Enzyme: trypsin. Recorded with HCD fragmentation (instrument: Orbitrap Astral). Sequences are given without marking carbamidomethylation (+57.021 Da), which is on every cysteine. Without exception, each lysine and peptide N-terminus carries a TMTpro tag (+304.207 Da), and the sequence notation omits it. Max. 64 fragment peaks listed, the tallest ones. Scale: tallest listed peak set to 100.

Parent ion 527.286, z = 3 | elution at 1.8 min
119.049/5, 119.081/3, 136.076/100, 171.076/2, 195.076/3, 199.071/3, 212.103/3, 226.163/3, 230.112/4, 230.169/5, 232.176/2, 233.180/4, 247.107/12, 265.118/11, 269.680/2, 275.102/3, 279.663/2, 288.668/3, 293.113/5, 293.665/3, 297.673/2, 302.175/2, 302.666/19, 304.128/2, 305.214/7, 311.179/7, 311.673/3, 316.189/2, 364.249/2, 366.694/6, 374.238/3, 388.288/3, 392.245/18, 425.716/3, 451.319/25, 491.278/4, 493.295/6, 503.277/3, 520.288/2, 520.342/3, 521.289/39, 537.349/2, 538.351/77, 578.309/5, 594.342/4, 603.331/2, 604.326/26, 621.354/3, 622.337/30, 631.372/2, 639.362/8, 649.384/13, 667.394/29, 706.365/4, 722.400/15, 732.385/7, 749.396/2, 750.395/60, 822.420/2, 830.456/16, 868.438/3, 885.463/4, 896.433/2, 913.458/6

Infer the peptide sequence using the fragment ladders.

With a charge of 3+, the precursor at m/z 527.286 amounts to 1578.836 Da as a neutral molecule.

In the y series, reading runs from the C-terminus and begins at water plus a proton (19.018):
y1 451.319: +432.301 = K(+304.21)
y2 538.351: +87.032 = S
y3 667.394: +129.043 = E
y4 830.456: +163.062 = Y
Last y ion to whole peptide (MH+): 749.39 = a gap of unknown composition

In the b series, reading runs from the N-terminus and begins at a proton (1.007):
b1 392.245: +391.238 = S with the terminal +304.21
b2 521.289: +129.044 = E
b3 622.337: +101.048 = T
b4 750.395: +128.058 = Q
b5 913.458: +163.063 = Y
Subtracting water and the last b ion from MH+: 648.37 = a gap of unknown composition

We match the spectrum to SETQYESK, calculated mass 1578.839 Da.

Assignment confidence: 99%
Matched peaks: y1 at 451.319, y1^2 at 226.163, y2 at 538.351, y2^2 at 269.680, y3 at 667.394, y4 at 830.456, b1 at 392.245, b2 at 521.289, b3 at 622.337, b4 at 750.395, b5 at 913.458, y2-H2O at 520.342, y3-H2O at 649.384, b2-H2O at 503.277, b3-H2O at 604.326, b4-H2O at 732.385, b5-NH3 at 896.433, a1 at 364.249, a2 at 493.295, a3 at 594.342, a4 at 722.400, a5 at 885.463, TQ-H2O internal at 212.103, TQ internal at 230.112, YE-CO internal at 265.118, YE-H2O internal at 275.102, YE internal at 293.113, Imm-Y at 136.076, tag ion at 305.214